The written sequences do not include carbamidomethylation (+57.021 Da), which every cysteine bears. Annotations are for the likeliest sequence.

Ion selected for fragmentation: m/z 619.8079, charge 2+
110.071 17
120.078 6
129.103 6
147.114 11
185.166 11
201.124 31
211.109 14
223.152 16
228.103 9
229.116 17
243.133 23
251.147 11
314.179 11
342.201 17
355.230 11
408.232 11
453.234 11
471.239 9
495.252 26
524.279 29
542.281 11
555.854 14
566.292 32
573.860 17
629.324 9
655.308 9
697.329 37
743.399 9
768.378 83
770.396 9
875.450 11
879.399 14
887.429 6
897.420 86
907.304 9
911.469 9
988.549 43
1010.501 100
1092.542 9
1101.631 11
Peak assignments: imm. F (120.078), y1-H2O (129.103), y1 (147.114), a2 (201.124), b2-H2O (211.109), b2 (229.116), IE internal (243.133), b3 (342.201), y3 (408.232), b4-H2O (453.234), b4 (471.239), y4 (495.252), b5-H2O (524.279), b5 (542.281), y5 (566.292), b6-H2O (655.308), y6 (697.329), y7 (768.378), y8-H2O (879.399), y8 (897.420), y9 (1010.501), y10-NH3 (1092.542)
Top candidate: EVIEAMASFNK
How sure: 0.99
Competing matches: nothing close
Calculated monoisotopic mass: 1237.6013 Da
Error: -0.0 ppm
Bonds covered: 8 of 10
From protein: Malic enzyme (CEY00_Acc09885, A0A2R6R4B8)
Protein positions: 428-438
Order taken from the database: E1-V2, F9-N10

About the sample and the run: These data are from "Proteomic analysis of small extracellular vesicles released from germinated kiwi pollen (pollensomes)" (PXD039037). The origin of the sample is Actinidia chinensis. The sample: material: extracellular vesicles from pollen; treatment: germinated pollen; medium: germination medium (10% sucrose, boric acid, calcium nitrate). Protease used: trypsin. Instrument: TripleTOF 6600.